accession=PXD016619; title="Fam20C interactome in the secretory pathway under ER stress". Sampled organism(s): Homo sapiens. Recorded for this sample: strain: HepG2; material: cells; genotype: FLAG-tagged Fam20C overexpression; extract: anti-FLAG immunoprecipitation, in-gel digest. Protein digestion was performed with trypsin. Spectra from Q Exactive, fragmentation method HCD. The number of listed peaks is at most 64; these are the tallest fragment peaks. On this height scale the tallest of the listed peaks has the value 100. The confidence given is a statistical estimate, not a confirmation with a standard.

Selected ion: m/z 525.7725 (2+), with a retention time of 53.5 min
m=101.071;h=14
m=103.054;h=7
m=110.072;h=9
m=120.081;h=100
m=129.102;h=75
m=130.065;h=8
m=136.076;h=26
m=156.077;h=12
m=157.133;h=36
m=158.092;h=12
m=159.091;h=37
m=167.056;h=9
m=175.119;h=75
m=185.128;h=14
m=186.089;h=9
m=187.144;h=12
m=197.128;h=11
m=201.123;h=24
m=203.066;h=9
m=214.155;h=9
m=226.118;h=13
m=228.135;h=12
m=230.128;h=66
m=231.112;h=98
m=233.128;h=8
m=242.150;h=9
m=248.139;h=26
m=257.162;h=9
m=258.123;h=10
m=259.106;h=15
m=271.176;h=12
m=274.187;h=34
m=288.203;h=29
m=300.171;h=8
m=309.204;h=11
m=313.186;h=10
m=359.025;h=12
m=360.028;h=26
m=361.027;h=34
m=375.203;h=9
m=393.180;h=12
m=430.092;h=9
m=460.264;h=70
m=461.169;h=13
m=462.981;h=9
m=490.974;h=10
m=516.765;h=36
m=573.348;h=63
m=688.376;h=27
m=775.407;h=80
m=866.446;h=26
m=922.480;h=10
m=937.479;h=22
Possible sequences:
  QFSDLWVR, secure
Formula: C49H71N13O13 | Calculated mass: 1049.5294 Da | Precursor mass error: +1.0 ppm | Share of listed intensity explained: 48% | Protein: Metalloprotease TIKI1 (TRABD2A, Q86V40) | Residues: 434-441 | Species: Homo sapiens | Measured neutral mass: 1049.530 Da | Order not shown by the fragments: none
Ion assignments:
m=101.071;h=14 a1
m=103.054;h=7 ?
m=110.072;h=9 ?
m=120.081;h=100 immonium F
m=129.102;h=75 ?
m=130.065;h=8 ?
m=136.076;h=26 ?
m=156.077;h=12 ?
m=157.133;h=36 ?
m=158.092;h=12 y1-NH3
m=159.091;h=37 immonium W
m=167.056;h=9 ?
m=175.119;h=75 y1
m=185.128;h=14 ?
m=186.089;h=9 ?
m=187.144;h=12 ?
m=197.128;h=11 ?
m=201.123;h=24 ?
m=203.066;h=9 internal-SD
m=214.155;h=9 ?
m=226.118;h=13 ?
m=228.135;h=12 ?
m=230.128;h=66 ?
m=231.112;h=98 ?
m=233.128;h=8 ?
m=242.150;h=9 ?
m=248.139;h=26 a2
m=257.162;h=9 y2-NH3
m=258.123;h=10 b2-H2O
m=259.106;h=15 b2-NH3
m=271.176;h=12 ?
m=274.187;h=34 y2
m=288.203;h=29 ?
m=300.171;h=8 internal-LW
m=309.204;h=11 ?
m=313.186;h=10 ?
m=359.025;h=12 ?
m=360.028;h=26 ?
m=361.027;h=34 ?
m=375.203;h=9 ?
m=393.180;h=12 ?
m=430.092;h=9 ?
m=460.264;h=70 y3
m=461.169;h=13 b4-NH3
m=462.981;h=9 ?
m=490.974;h=10 ?
m=516.765;h=36 prec-H2O^2+
m=573.348;h=63 y4
m=688.376;h=27 y5
m=775.407;h=80 y6
m=866.446;h=26 ?
m=922.480;h=10 y7
m=937.479;h=22 ?